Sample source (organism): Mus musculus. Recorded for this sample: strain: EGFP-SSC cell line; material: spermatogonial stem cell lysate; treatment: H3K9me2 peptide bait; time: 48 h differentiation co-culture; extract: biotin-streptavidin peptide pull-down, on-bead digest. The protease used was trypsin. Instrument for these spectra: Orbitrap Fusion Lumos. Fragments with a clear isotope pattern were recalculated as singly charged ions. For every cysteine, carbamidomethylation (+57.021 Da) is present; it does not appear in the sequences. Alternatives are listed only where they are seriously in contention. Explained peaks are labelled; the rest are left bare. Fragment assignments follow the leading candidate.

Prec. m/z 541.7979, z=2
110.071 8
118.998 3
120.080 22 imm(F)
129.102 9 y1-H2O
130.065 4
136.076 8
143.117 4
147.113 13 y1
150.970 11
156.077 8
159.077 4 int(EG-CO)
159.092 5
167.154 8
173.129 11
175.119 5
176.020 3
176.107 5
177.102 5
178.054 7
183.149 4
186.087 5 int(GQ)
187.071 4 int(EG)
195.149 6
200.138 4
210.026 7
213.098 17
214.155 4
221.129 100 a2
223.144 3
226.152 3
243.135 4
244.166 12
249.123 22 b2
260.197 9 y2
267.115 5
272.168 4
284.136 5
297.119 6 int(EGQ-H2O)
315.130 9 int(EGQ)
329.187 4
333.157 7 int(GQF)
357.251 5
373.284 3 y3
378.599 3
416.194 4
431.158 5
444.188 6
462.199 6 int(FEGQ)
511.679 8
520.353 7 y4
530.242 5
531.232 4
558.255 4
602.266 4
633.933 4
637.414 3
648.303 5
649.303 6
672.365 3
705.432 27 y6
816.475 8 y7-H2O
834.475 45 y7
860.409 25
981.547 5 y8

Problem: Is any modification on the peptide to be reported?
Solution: No.

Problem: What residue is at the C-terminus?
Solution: K, that is, lysine.

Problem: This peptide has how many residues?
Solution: 9 residues long.

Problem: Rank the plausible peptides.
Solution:
#1 TFEGQFLLK (near certain)

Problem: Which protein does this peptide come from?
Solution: E3 ubiquitin-protein ligase TRIM71 (Trim71, Q1PSW8), residues 668 to 676.

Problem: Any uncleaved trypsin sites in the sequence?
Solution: Missed sites: 0.

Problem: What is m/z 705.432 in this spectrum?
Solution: m/z 705.432 is identified as y6, representing the last 6 residues (GQFLLK), charge 1+.

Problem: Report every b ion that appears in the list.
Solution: b2.